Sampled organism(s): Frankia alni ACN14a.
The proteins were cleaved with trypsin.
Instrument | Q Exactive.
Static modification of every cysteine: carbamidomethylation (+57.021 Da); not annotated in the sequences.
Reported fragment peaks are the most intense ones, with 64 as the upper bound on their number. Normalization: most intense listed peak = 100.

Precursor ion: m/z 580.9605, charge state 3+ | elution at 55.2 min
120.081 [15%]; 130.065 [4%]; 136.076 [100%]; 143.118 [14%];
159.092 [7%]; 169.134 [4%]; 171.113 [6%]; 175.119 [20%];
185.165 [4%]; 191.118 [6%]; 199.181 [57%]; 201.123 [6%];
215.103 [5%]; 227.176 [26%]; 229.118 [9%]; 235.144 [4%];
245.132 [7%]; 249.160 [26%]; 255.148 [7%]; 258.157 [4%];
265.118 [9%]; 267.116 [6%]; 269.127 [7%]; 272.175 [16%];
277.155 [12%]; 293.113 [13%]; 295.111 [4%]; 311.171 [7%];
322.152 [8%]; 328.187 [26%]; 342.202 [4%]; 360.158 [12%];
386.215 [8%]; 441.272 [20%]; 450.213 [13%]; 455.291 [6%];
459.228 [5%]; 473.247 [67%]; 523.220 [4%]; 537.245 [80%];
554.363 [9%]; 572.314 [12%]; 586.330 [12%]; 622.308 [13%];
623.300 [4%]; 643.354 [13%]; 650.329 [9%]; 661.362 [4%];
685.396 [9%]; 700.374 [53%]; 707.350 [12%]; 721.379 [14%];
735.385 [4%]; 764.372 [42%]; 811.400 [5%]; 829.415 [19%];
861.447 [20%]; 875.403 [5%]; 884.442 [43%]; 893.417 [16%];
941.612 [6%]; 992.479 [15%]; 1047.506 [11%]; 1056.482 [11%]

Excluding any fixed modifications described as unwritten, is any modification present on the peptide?
Yes - oxidation on M14.

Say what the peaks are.
immonium Y = 136.08, int. GI-CO = 143.12, int. GI = 171.11, y1 = 175.12, a2 = 199.18, int. IS = 201.12, int. VD = 215.10, b2 = 227.18, int. DL = 229.12, int. LM = 245.13, y2-CH4SO = 258.16, int. YE-CO = 265.12, int. MY-CO = 267.12, y4²⁺ = 269.13, int. YE = 293.11, int. MY = 295.11, y2 = 322.15, int. IVD = 328.19, int. DLM = 360.16, y3-CH4SO = 386.22, b4 = 441.27, y3 = 450.21, int. VDLM = 459.23, y4-CH4SO = 473.25, int. DLMY = 523.22, y4 = 537.25, y5-CH4SO = 586.33, y6-CH4SO = 643.35, y5 = 650.33, b6 = 685.40, y7-CH4SO = 700.37, y6 = 707.35, y7 = 764.37, y8-CH4SO = 829.42, y8-H2O = 875.40, y8 = 893.42, y9-CH4SO = 992.48, y9 = 1056.48

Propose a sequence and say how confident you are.
LIVDLMYEGGISQM(ox)R
Match confidence: 99%
Apparently also in the isolation window: IYYVNWFR (2+), giving b2 = 277.16, y4 = 622.31, y5 = 721.38, y6 = 884.44, y7 = 1047.51